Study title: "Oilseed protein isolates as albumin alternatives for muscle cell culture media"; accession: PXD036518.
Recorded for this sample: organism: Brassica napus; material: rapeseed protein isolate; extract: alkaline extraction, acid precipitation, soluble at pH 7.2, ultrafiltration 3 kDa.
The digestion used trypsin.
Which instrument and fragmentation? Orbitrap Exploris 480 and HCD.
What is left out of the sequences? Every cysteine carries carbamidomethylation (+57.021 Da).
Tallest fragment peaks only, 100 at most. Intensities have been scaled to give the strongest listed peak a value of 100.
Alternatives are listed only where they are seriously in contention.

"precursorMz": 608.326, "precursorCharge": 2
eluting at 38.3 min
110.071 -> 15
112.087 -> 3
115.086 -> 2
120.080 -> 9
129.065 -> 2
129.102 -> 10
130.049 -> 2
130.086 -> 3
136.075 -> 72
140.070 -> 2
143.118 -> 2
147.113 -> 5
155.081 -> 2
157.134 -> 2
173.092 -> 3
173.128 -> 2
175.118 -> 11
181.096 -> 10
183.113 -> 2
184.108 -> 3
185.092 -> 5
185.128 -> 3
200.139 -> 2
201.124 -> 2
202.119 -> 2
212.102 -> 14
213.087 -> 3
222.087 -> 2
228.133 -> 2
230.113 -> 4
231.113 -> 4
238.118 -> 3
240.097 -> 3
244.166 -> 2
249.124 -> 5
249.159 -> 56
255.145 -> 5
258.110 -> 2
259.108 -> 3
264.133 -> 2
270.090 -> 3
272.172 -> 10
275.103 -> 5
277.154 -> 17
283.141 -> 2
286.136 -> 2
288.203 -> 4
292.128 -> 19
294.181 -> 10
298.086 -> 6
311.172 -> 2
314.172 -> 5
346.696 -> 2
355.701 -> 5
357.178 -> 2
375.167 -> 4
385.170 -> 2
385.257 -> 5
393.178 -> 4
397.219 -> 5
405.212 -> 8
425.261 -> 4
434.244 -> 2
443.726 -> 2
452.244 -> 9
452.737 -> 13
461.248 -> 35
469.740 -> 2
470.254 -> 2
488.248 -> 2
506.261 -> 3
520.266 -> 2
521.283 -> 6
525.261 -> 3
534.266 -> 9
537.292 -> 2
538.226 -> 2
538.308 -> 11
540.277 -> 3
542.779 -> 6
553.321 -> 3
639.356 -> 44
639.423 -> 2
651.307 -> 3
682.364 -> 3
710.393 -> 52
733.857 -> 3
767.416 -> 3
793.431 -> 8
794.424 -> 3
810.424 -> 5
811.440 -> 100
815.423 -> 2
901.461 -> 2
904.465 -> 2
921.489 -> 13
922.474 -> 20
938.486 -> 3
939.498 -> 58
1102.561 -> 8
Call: IYQTATH(+15.99)LPR (90%)
PTMs: oxidation on H7
Formula: C54H86N16O16
Theoretical neutral mass: 1214.6408 Da
Intensity explained: 74%
Precursor neutral mass: 1214.637 Da
Fragment ions:
y1 +R: 175.118
y2 +P: 272.172
y3 +L: 385.257
y4 +H(+15.99): 538.308
y5 +T: 639.356
y6 +A: 710.393
y6^2: 355.701
y7 +T: 811.440
y8 +Q: 939.498
y8^2: 470.254
y9 +Y: 1102.561
b2 +IY: 277.154
b3 +Q: 405.212
b4 +T: 506.261
y2-NH3: 255.145
y4-NH3: 521.283
y6-H2O^2: 346.696
y7-H2O: 793.431
y7-H2O^2: 397.219
y8-H2O: 921.489
y8-NH3: 922.474
y8-H2O^2: 461.248
y9-H2O^2: 542.779
b4-H2O: 488.248
a2: 249.159
int(TA-H2O): 155.081
int(TA): 173.092
int(QT-CO): 202.119
int(QT-H2O): 212.102
int(QT): 230.113
int(YQ-CO): 264.133
int(YQ): 292.128
int(YQT-H2O): 375.167
int(YQT): 393.178
imm H: 110.071
imm R-NH3: 112.087
imm Y: 136.075